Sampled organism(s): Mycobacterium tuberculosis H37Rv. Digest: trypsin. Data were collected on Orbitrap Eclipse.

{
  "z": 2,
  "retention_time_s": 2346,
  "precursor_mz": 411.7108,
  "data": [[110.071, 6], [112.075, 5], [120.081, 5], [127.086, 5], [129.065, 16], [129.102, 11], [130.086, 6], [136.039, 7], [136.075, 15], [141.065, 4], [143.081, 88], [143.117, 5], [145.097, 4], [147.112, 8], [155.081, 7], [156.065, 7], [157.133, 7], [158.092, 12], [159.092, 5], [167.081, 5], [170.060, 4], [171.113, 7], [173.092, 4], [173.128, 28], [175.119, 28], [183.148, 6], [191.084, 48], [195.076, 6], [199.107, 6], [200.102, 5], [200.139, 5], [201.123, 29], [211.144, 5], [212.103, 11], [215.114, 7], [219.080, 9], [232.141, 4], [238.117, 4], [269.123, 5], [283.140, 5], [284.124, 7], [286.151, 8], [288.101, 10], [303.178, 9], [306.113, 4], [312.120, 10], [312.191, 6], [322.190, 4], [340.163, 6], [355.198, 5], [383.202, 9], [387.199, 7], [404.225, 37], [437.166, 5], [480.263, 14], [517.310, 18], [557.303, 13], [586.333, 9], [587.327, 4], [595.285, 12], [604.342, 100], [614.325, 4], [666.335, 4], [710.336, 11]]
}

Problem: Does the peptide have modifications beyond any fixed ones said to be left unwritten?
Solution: No, there is none to report.

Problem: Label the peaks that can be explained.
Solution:
m/z 129.065: int(AG)
m/z 145.097: int(TA-CO)
m/z 155.081: int(TA-H2O)
m/z 158.092: y1-NH3
m/z 173.092: int(TA)
m/z 173.128: int(SL-CO)
m/z 175.119: y1
m/z 191.084: a2
m/z 201.123: int(SL)
m/z 215.114: y2-NH3
m/z 219.080: b2
m/z 232.141: y2
m/z 286.151: y3-NH3
m/z 288.101: b3-H2O
m/z 303.178: y3
m/z 306.113: b3
m/z 387.199: y4-NH3
m/z 404.225: y4
m/z 517.310: y5
m/z 586.333: y6-H2O
m/z 604.342: y6

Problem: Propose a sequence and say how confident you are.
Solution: SMSLTAGR
Confidence: very strong

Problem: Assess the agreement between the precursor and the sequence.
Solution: The calculated m/z equals 411.7105; accordingly, the error equals +0.6 ppm.

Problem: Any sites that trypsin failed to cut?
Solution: None present.